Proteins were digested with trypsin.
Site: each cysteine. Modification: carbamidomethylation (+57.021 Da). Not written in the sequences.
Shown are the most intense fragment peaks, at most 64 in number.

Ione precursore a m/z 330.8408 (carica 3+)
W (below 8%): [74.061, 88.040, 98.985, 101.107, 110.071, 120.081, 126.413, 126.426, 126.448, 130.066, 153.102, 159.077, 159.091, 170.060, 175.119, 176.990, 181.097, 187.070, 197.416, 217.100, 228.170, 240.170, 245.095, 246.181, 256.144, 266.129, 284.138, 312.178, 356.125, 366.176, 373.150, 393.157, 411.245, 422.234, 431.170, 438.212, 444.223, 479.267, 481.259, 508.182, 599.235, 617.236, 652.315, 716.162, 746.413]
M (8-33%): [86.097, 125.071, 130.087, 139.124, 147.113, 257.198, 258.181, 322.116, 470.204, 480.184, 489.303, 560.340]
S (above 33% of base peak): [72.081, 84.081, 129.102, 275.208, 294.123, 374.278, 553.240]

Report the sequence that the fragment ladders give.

Charge 3+ and m/z 330.8408 put the neutral mass of the precursor at 989.501 Da.

The y ions, taken from the C-terminus, build up from water plus a proton (19.018):
y1 147.113: +128.095 = K
y2 275.208: +128.095 = K
y3 374.278: +99.070 = V
y4 489.303: +115.025 = D
y5 560.340: +71.037 = A
y6 746.413: +186.073 = W
The last y ion falls 244.09 short of MH+, which corresponds to maybe M(+15.99) + P; order not shown

b series read N-terminus first; origin at a proton (1.007):
b2 245.095: +244.088 = maybe D + E, or M(+15.99) + P; order not shown
b3 431.170: +186.075 = W
b ion 617.236: +186.066 = maybe W, or A + D, or E + G; order not shown
Last b ion to whole peptide (MH+, less water): 355.26 = residues left unassigned

That gives [244.088 Da]WADVKK; these steps do not settle the rest.

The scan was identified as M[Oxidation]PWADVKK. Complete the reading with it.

244.088: M[Oxidation]P, 244.088 by calculation
Its calculated mass is 989.500 Da, and the precursor gives 989.501.

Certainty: 99%
Assignments: 147.11 is y1+; 74.06 is y1++; 275.21 is y2+; 374.28 is y3+; 489.30 is y4+; 560.34 is y5+; 746.41 is y6+; 422.23 is y7++; 245.10 is b2+; 431.17 is b3+; 617.24 is b5+; 129.10 is y1-H2O+; 130.09 is y1-NH3+; 257.20 is y2-H2O+; 258.18 is y2-NH3+; 181.10 is b2-CH4SO+; 438.21 is b4-CH4SO+; 553.24 is b5-CH4SO+; 599.24 is b5-H2O+; 217.10 is a2+; 159.08 is int AD-CO; 187.07 is int AD; 228.17 is int VK; 256.14 is int PW-CO; 284.14 is int PW; 373.15 is int WAD; 470.20 is int PWAD; 72.08 is imm. V; 84.08 is imm. K-NH3; 88.04 is imm. D; 101.11 is imm. K; 159.09 is imm. W